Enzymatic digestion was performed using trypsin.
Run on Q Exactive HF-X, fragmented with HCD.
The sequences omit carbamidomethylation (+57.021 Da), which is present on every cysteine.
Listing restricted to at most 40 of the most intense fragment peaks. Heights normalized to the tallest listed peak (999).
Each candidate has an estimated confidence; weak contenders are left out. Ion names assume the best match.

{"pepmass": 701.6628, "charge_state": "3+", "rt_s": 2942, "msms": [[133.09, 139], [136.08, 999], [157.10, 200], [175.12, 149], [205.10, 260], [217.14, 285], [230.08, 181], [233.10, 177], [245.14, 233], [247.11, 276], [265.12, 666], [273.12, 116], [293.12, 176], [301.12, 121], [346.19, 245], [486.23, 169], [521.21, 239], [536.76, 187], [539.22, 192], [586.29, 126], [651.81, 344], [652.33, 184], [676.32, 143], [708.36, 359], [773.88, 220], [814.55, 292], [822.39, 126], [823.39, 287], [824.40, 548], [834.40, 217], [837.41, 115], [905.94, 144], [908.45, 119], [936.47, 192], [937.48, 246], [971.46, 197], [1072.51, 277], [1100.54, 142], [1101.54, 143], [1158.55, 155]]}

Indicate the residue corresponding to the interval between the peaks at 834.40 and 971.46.
The distance between the peaks is 137.06, which fits the residue mass of histidine (H), 137.06.

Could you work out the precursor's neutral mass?
Mass (neutral) 2101.967 Da, computed as (m/z − 1.00728) × 3.

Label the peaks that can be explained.
175.12 → y_1 +R
834.40 → y_7
971.46 → y_8 +H
486.23 → y_8++
1072.51 → y_9 +T
536.76 → y_9++
586.29 → y_10++ +V
651.81 → y_11++ +M
708.36 → y_12++ +I
773.88 → y_13++ +M
824.40 → y_14++ +T
905.94 → y_15++ +Y
293.12 → b_2 +EY
539.22 → b_4-H2O
265.12 → a_2
205.10 → int. TM-CO
217.14 → int. MI-CO
233.10 → int. TM
245.14 → int. MI
346.19 → int. TMI
136.08 → Imm-Y

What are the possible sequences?
EYYTMIMVTHNMQQASR (99%)

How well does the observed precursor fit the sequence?
That is an error of +13.4 ppm, since the calculated m/z is 701.6534.

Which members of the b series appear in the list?
b2.

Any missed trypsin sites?
None were missed.